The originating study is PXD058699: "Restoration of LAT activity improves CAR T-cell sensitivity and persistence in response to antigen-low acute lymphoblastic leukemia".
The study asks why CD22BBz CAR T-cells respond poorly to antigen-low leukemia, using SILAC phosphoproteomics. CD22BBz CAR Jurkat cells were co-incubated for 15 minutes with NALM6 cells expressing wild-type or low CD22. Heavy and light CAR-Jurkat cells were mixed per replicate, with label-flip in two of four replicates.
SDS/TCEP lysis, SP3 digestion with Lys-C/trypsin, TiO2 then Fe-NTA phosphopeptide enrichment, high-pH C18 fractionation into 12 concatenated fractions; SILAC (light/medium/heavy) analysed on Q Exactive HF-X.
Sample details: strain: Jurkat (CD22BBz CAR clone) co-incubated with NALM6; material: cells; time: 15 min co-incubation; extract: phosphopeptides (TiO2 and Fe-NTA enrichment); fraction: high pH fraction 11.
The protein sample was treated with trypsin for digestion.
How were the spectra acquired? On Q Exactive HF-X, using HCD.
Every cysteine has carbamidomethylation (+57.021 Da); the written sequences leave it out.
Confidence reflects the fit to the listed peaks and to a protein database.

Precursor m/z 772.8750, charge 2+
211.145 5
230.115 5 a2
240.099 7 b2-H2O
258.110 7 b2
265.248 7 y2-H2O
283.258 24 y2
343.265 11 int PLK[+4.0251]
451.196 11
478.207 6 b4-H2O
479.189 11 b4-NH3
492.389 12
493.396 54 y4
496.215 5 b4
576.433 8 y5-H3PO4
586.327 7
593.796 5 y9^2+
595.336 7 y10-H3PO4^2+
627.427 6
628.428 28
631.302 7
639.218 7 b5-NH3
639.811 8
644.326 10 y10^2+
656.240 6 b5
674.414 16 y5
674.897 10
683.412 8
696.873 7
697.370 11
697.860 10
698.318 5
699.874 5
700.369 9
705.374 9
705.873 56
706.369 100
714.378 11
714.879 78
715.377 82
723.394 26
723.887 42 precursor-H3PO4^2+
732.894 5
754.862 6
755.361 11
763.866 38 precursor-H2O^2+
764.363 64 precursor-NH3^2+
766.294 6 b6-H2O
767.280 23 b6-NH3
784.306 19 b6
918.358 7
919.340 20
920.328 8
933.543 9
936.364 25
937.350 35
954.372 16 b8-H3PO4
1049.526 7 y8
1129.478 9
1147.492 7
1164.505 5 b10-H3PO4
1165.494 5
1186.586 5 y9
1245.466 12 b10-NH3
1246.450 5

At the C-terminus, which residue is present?
K, that is, lysine.

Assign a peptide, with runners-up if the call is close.
QETHCQST[+79.9663]PLK[+4.0251]K[+4.0251]
Probability correct: 95%
Alternatives: QETHCQS[+79.9663]TPLK[+4.0251]K[+4.0251] [5%]

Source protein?
Anillin (ANLN, Q9NQW6), residues 465 to 476.

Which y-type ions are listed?
y2, y4, y5, y8, y9 and y10.

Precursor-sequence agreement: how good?
The mass error is +3.2 ppm, as the calculated m/z is 772.8726.